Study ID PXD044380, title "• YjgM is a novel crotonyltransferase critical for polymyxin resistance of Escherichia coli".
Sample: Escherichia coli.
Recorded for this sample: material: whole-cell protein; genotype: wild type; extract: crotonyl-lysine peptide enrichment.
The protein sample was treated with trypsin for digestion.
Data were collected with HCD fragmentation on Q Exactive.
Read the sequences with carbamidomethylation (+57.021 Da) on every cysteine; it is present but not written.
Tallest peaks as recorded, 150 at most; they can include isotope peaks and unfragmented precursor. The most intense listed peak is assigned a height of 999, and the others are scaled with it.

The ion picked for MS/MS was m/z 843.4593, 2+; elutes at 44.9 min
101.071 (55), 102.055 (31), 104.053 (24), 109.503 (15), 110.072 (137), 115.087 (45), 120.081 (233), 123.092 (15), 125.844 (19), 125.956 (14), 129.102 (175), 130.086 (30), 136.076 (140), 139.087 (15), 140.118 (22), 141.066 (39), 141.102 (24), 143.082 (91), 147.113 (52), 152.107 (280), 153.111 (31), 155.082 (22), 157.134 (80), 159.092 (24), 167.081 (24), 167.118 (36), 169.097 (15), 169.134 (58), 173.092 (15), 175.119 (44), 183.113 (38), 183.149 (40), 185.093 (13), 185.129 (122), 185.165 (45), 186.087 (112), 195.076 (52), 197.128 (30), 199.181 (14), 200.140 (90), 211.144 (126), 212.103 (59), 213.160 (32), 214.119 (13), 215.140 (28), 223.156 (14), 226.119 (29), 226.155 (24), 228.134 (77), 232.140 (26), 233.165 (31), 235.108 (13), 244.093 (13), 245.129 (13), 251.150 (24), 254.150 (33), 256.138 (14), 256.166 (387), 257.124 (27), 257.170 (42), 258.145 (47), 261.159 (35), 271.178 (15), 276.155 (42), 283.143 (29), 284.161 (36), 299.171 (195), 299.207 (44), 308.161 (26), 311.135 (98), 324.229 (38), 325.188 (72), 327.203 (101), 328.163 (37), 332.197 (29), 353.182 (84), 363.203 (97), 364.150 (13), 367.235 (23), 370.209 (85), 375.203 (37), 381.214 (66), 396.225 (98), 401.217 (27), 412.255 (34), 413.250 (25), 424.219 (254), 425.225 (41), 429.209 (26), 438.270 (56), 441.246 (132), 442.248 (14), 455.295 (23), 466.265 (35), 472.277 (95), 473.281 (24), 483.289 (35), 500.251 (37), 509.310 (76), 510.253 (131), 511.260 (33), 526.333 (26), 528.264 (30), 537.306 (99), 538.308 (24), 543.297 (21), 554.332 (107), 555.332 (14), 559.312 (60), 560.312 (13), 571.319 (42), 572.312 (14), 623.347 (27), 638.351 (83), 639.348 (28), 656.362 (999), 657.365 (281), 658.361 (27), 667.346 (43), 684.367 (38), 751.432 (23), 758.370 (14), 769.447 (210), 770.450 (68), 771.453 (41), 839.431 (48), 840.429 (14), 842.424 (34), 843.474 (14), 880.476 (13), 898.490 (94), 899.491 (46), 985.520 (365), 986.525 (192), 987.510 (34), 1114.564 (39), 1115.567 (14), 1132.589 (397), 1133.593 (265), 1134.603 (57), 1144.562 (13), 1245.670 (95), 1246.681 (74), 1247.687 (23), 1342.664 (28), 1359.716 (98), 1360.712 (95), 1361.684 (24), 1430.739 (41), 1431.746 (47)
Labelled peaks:
147.11 → y_1 +K
276.16 → y_2 +E
472.28 → y_3 +K[+68.0262]
559.31 → y_4 +S
656.36 → y_5 +P
769.45 → y_6 +L
898.49 → y_7 +E
985.52 → y_8 +S
1132.59 → y_9 +F
1245.67 → y_10 +L
1359.72 → y_11 +N
143.08 → b_2 +AA
256.17 → b_3 +L
327.20 → b_4 +A
441.25 → b_5 +N
554.33 → b_6 +L
129.10 → y_1-H2O
130.09 → y_1-NH3
258.15 → y_2-H2O
638.35 → y_5-H2O
751.43 → y_6-H2O
880.48 → y_7-H2O
424.22 → b_5-NH3
537.31 → b_6-NH3
684.37 → b_7-NH3
115.09 → a_2
299.21 → a_4
413.25 → a_5
526.33 → a_6
157.13 → int(AL-CO)
167.08 → int(PS-H2O)
183.15 → int(LP-CO)
185.09 → int(PS)
185.13 → int(AL)
186.09 → int(AN)
200.14 → int(NL-CO)
211.14 → int(LP)
228.13 → int(NL)
233.17 → int(LF-CO)
235.11 → int(FS)
261.16 → int(LF)
284.16 → int(SK[+68.0262])
299.17 → int(LAN)
363.20 → int(PSK[+68.0262]-H2O)
364.15 → int(FSE)
370.21 → int(ALAN)
375.20 → int(NLF)
381.21 → int(PSK[+68.0262])
412.26 → int(LANL)
510.25 → int(PSK[+68.0262]E)
102.06 → imm. E
120.08 → imm. F
257.17 → b_3 iso1
425.23 → b_5-NH3 iso1
442.25 → b_5 iso1
473.28 → y_3 iso1
511.26 → int(PSK[+68.0262]E) iso1
538.31 → b_6-NH3 iso1
555.33 → b_6 iso1
560.31 → y_4 iso1
657.37 → y_5 iso1
770.45 → y_6 iso1
771.45 → y_6 iso2
899.49 → y_7 iso1
986.53 → y_8 iso1
1133.59 → y_9 iso1
1134.60 → y_9 iso2
1246.68 → y_10 iso1
1247.69 → y_10 iso2
1360.71 → y_11 iso1
Candidate peptides:
1. AALANLFSELPSK[+68.0262]EK | 70%
2. AALANIFSELPSK[+68.0262]EK | 25%
Mass alone cannot separate the I and L versions.